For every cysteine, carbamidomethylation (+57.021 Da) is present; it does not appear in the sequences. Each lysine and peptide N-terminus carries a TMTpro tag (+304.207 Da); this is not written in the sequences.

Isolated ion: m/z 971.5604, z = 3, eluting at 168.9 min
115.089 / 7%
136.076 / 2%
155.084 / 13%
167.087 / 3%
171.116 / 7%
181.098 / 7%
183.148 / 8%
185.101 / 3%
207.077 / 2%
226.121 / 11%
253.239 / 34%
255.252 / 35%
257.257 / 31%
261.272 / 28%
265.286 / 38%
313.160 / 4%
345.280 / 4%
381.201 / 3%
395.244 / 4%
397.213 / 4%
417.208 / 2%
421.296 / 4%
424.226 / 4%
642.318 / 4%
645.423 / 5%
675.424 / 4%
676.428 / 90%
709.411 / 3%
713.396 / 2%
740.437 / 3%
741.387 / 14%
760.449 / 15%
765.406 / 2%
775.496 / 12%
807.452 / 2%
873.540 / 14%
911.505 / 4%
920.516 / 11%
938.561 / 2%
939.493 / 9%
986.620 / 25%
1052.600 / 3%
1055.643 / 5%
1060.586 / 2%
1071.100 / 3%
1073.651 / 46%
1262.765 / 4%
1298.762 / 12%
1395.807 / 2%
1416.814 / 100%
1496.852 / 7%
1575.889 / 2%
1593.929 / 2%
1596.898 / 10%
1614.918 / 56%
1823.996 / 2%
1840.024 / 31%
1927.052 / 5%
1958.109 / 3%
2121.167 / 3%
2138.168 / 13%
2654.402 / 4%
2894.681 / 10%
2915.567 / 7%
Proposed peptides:
- NLLDLLSPQPTPGPLNYVPQK, probability 99%
Mods: only the fixed ones
Precursor mass error: -2.6 ppm
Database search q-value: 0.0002
Peaks accounted for:
115.089 / 7% = ?
136.076 / 2% = imm. Y
155.084 / 13% = ?
167.087 / 3% = ?
171.116 / 7% = ?
181.098 / 7% = ?
183.148 / 8% = ?
185.101 / 3% = ?
207.077 / 2% = ?
226.121 / 11% = ?
253.239 / 34% = ?
255.252 / 35% = ?
257.257 / 31% = ?
261.272 / 28% = ?
265.286 / 38% = ?
313.160 / 4% = ?
345.280 / 4% = ?
381.201 / 3% = ?
395.244 / 4% = ?
397.213 / 4% = ?
417.208 / 2% = ?
421.296 / 4% = ?
424.226 / 4% = ?
642.318 / 4% = ?
645.423 / 5% = b3
675.424 / 4% = ?
676.428 / 90% = y3
709.411 / 3% = ?
713.396 / 2% = ?
740.437 / 3% = ?
741.387 / 14% = ?
760.449 / 15% = b4
765.406 / 2% = ?
775.496 / 12% = y4
807.452 / 2% = ?
873.540 / 14% = b5
911.505 / 4% = y14-H2O^2+
920.516 / 11% = y14^2+
938.561 / 2% = y5
939.493 / 9% = ?
986.620 / 25% = b6
1052.600 / 3% = y6
1055.643 / 5% = b7-H2O
1060.586 / 2% = ?
1071.100 / 3% = ?
1073.651 / 46% = b7
1262.765 / 4% = ?
1298.762 / 12% = b9
1395.807 / 2% = b10
1416.814 / 100% = y10
1496.852 / 7% = b11
1575.889 / 2% = b12-H2O
1593.929 / 2% = b12
1596.898 / 10% = y12-H2O
1614.918 / 56% = y12
1823.996 / 2% = ?
1840.024 / 31% = y14
1927.052 / 5% = y15
1958.109 / 3% = b16-NH3
2121.167 / 3% = b17-NH3
2138.168 / 13% = b17
2654.402 / 4% = ?
2894.681 / 10% = ?
2915.567 / 7% = ?

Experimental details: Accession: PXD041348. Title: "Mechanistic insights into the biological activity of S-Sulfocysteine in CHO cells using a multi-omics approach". Taxonomy: Cricetulus griseus. Recorded for this sample: run type: fraction series; strain: CHO-K1 GS; material: cells; extract: tryptic peptides, high pH reversed-phase fraction; fraction: fraction 4. Digest: trypsin. The data come from timsTOF Pro.